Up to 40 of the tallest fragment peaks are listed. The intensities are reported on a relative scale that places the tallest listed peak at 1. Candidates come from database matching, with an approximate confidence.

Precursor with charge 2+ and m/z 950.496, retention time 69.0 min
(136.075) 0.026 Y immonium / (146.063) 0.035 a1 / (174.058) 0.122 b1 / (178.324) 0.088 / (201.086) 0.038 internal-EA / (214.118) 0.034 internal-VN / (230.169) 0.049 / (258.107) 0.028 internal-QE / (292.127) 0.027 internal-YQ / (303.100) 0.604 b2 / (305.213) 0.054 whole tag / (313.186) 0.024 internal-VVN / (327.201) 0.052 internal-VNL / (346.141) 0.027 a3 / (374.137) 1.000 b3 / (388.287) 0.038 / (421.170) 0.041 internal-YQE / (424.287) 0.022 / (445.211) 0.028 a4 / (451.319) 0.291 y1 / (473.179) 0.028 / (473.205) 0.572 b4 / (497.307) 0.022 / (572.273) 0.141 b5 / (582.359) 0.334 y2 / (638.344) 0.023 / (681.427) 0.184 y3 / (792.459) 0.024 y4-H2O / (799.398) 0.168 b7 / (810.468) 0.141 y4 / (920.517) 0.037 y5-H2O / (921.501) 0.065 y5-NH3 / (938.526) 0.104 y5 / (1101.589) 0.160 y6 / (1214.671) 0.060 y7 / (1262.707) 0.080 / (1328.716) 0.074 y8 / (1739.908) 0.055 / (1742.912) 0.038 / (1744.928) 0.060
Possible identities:
  [+42.0106]-MEAVVNLYQEVMK[+304.2071] 99%
Modified residues: acetylation on the N-terminus and a TMTpro tag on K13
Formula: C78[13C]7H139N17[15N]2O25S2
Bond coverage: 12 of 12
Neutral mass: 1898.977 Da
Stretches of unproven order: none

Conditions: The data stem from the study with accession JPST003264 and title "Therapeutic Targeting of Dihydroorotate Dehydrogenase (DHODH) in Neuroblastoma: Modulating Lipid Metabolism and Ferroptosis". Organism(s): Homo sapiens. The sample: strain: SK-N-BE(2)C; material: cells; medium: DMEM with 10% fetal bovine serum; mixed conditions: Regorafenib vs DMSO vehicle, DHODH shRNA knockdown vs LacZ control; fraction: fraction 7. Proteins were proteolysed with trypsin. Measured on Orbitrap Fusion Lumos (HCD).